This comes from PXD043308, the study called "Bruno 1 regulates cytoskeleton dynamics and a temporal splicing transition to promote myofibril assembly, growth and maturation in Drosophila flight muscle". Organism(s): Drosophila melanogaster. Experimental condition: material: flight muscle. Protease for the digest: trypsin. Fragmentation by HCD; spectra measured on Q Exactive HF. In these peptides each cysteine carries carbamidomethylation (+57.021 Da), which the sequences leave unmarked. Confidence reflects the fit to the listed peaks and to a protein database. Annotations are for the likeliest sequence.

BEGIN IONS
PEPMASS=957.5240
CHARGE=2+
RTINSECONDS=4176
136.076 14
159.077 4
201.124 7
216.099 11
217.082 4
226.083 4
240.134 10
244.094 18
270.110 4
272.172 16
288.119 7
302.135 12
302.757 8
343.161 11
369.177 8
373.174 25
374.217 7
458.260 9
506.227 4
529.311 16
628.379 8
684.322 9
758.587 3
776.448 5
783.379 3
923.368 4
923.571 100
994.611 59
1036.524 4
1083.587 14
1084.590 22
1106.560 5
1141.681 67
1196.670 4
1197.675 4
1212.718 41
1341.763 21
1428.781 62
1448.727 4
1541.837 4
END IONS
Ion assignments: y2 +PR (272.172), y5 +SAV (529.311), y6 +V (628.379), y9 +PVV (923.571), y10 +A (994.611), y11 +F (1141.681), y12 +A (1212.718), y13 +E (1341.763), y14 +S (1428.781), b2 +AS (159.077), b4 +VD (373.174), b3-H2O (240.134), b7-H2O (684.322), int. IS (201.124), int. SE (217.082), int. SEA-H2O (270.110), int. SEA (288.119), int. SVD (302.135)
Assignment: ASVDISEAFAPVVVSAVPR
Est. probability: 99%
Other possibilities: -
Intensity explained: 74%; Cleavages seen: 11 of 18; Source protein: Uncharacterized protein, isoform G (CG6239, M9NE59); Position in protein: 628-646; Precursor neutral mass: 1913.033 Da; Residues whose order the peaks leave open: A1-S2, V3-D4, P11-V13, S15-V17, P18-R19